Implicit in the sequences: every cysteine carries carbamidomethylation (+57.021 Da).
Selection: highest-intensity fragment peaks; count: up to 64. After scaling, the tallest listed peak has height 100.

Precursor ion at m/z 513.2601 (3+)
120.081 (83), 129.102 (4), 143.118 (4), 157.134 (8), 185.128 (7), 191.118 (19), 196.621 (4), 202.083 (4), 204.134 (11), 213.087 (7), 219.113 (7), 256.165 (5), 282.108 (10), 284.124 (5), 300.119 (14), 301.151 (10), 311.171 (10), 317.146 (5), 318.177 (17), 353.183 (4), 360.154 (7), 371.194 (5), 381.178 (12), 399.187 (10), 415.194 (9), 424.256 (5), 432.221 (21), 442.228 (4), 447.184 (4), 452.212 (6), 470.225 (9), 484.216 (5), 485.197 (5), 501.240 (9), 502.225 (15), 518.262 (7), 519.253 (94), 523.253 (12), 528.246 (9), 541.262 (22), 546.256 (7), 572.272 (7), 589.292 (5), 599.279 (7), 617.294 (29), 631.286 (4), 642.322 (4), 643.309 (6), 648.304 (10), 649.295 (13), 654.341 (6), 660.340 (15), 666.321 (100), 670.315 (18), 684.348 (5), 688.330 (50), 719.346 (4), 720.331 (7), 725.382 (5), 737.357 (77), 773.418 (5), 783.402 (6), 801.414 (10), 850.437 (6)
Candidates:
- FPDSVAALAFSNNGK (confidence 99%)
Modified residues: none
Calculated mass: 1536.7573 Da
Error: +0.8 ppm
Explained intensity: 86%
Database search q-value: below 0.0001
Protein match: Mitotic checkpoint protein BUB3 (SMACR_04766, A0A8S9A0V2)
Position in protein: 298-312
What each peak is: 666.321 is y(6); 519.253 is y(5); 120.081 is imm F; 737.357 is y(7); 688.330 is b(7); 617.294 is b(6); 541.262 is int PDSVAA; 432.221 is y(4); 191.118 is int AF-CO; 670.315 is b(7)-H2O; 318.177 is y(3); 502.225 is y(5)-NH3; 660.340 is a(7); 300.119 is int PDS; 649.295 is y(6)-NH3; 204.134 is y(2); 801.414 is b(8); 282.108 is int PDS-H2O; 301.151 is y(3)-NH3; 648.304 is y(6)-H2O; 399.187 is int PDSV; 415.194 is y(4)-NH3; 501.240 is y(5)-H2O; 470.225 is int PDSVA; 528.246 is b(5)-H2O; 157.134 is int AL-CO; 720.331 is y(7)-NH3; 546.256 is b(5); 518.262 is a(5); 185.128 is int AL; 213.087 is int PD; 599.279 is b(6)-H2O; 219.113 is int AF; 360.154 is b(3); 850.437 is y(8); 783.402 is b(8)-H2O; 773.418 is a(8); 256.165 is int AAL; 719.346 is y(7)-H2O; 129.102 is y(1)-H2O; 202.083 is int SN; 447.184 is b(4)

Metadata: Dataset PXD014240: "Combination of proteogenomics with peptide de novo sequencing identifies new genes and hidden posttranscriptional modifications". Species: Sordaria macrospora. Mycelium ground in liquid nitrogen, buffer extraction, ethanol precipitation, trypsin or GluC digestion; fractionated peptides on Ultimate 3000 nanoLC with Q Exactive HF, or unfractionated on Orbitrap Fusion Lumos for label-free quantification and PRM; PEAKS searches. The sample: strain: R19027 (wild type); genotype: wild type; genome: PRJNA391581; material: mycelium; time: 7 days; medium: BMM liquid medium; method: trypsin digestion, pH 8. The protease used was trypsin.